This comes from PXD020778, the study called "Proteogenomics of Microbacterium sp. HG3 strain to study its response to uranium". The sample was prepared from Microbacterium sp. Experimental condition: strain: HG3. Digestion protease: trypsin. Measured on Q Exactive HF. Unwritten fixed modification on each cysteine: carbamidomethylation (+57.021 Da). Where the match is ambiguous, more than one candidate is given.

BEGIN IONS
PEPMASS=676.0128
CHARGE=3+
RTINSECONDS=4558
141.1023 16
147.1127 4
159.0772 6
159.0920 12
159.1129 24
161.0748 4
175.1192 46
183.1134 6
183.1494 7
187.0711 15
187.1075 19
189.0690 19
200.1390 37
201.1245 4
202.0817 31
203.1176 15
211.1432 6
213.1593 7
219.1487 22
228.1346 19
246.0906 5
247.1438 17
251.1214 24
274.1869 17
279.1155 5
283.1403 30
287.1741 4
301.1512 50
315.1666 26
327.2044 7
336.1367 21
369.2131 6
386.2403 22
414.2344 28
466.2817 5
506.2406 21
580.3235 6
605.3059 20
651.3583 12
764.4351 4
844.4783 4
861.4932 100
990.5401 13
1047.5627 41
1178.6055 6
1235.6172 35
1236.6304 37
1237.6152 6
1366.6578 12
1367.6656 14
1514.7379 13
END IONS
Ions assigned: {"GE-CO internal": 159.0772, "a2": 159.1129, "MG-CO internal": 161.0748, "y1": 175.1192, "PL-CO internal": 183.1494, "GE internal": 187.0711, "b2": 187.1075, "MG internal": 189.0690, "NI-CO internal": 200.1390, "SN internal": 202.0817, "PL internal": 211.1432, "IV internal": 213.1593, "VF-CO internal": 219.1487, "NI internal": 228.1346, "GMG internal": 246.0906, "VF internal": 247.1438, "FM-CO internal": 251.1214, "FM internal": 279.1155, "b3-H2O": 283.1403, "b3": 301.1512, "SNI internal": 315.1666, "NIV internal": 327.2044, "FMG internal": 336.1367, "a4": 386.2403, "b4": 414.2344, "y3": 466.2817, "y4": 580.3235, "y5": 651.3583, "y6": 764.4351, "y7-NH3": 844.4783, "y7": 861.4932, "y8": 990.5401, "y9": 1047.5627, "y10": 1178.6055, "y11": 1235.6172, "y11 M+1": 1236.6304, "y12": 1366.6578, "y12 M+1": 1367.6656}
Possible peptides:
1. VSNIVFMGMGEPLANYKR [99%]
Mods: none | Chemical formula: C90H144N24O25S2 | Theoretical neutral mass: 2025.0176 Da | Cleavages seen: 14 of 17 | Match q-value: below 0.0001 | Observed mass: 2025.017 Da | Residues the ladder does not order: V1-S2, V5-F6, Y16-K17